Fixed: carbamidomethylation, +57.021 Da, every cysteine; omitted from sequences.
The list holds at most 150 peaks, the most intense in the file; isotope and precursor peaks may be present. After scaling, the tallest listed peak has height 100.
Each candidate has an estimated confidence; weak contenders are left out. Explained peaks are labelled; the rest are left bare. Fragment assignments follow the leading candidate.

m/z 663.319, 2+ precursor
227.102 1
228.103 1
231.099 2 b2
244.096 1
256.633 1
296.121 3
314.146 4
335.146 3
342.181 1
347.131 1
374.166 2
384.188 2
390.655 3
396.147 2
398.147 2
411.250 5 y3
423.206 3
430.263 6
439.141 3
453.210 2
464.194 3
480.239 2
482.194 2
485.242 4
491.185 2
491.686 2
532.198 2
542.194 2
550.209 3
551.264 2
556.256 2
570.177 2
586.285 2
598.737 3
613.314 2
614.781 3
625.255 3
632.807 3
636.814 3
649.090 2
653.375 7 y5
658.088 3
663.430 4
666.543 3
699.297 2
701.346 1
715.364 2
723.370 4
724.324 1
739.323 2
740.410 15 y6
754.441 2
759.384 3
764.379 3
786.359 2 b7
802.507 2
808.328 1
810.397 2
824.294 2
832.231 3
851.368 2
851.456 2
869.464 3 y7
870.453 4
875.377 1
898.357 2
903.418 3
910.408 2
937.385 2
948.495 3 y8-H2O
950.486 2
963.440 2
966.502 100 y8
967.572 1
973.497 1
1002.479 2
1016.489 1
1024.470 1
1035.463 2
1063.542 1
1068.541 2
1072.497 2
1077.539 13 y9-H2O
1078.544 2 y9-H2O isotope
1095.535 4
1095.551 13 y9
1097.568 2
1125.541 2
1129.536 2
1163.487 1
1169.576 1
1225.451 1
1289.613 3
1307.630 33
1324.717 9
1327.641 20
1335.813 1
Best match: ETEPESLEHVR
Assignment confidence: confident, 99%
PTMs: none | Formula: C55H88N16O22 | Calculated mass: 1324.6259 Da | Explained intensity: 41% | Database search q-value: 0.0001 | Protein: Apolipoprotein B receptor (APOBR, Q0VD83) | Position in protein: 934-944 | Species: Homo sapiens | Precursor neutral mass: 1324.623 Da | Order not fixed by the main ion series: E1-T2, H9-R11

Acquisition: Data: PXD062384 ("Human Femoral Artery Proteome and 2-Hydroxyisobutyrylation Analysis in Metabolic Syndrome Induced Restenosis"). organism=Homo sapiens. Proteolysis was carried out with trypsin. Acquired on timsTOF Pro. Fragment peaks have been charge-reduced to 1+ wherever their charge could be determined.